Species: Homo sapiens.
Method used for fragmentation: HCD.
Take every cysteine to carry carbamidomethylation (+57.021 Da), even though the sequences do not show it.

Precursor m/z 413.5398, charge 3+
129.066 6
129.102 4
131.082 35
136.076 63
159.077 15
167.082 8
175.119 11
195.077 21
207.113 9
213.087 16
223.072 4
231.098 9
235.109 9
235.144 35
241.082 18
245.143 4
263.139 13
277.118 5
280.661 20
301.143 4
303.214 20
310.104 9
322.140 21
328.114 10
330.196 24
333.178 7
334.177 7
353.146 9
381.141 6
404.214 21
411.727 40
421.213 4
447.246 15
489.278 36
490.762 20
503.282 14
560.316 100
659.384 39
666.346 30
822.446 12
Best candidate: EESAYVAGEKR (confident)
Modified residues: none; Formula: C52H83N15O20; Calculated monoisotopic mass: 1237.5939 Da; Mass error: +3.0 ppm; Explained intensity: 79%; Bond coverage: 8 of 10; From protein: NSFL1 cofactor p47 (NSFL1C, Q9UNZ2); Observed mass: 1237.598 Da; Order taken from the database: G8-E9
Peak identities:
m/z 175.119: y1+
m/z 303.214: y2+
m/z 489.278: y4+
m/z 245.143: y4++
m/z 560.316: y5+
m/z 280.661: y5++
m/z 659.384: y6+
m/z 330.196: y6++
m/z 822.446: y7+
m/z 411.727: y7++
m/z 447.246: y8++
m/z 490.762: y9++
m/z 241.082: b2-H2O+
m/z 328.114: b3-H2O+
m/z 231.098: a2+
m/z 129.066: internal AG
m/z 131.082: internal SA-CO
m/z 159.077: internal SA
m/z 207.113: internal AY-CO
m/z 235.109: internal AY
m/z 235.144: internal YV-CO
m/z 263.139: internal YV
m/z 322.140: internal SAY
m/z 334.177: internal AYV
m/z 136.076: imm Y